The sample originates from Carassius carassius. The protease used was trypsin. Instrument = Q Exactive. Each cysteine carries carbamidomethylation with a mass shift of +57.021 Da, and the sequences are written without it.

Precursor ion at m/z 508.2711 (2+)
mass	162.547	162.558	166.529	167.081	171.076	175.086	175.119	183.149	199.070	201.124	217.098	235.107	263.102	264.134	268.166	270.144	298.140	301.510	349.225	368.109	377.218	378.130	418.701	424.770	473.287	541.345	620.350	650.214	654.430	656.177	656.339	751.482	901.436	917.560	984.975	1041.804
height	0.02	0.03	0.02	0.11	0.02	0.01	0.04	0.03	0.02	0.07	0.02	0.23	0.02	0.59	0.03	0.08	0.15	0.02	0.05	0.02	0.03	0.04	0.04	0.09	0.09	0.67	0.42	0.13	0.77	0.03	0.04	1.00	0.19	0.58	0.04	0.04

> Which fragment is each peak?
y1 175.119 | y5 541.345 | y6 654.430 | y7 751.482 | y8^2 424.770 | b2-H3PO4 167.081 | b3-H3PO4 264.134 | b4-H3PO4 377.218 | internal PAV 268.166

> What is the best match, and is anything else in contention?
S(ph)PPLPAVVR
P(correct): 0.99

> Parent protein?
LOW QUALITY PROTEIN: MORC family CW-type zinc finger protein 2A-like (LOC113090241, A0A6P6NTQ5, Carassius auratus), residues 622 to 630 (shared; other genes: 1).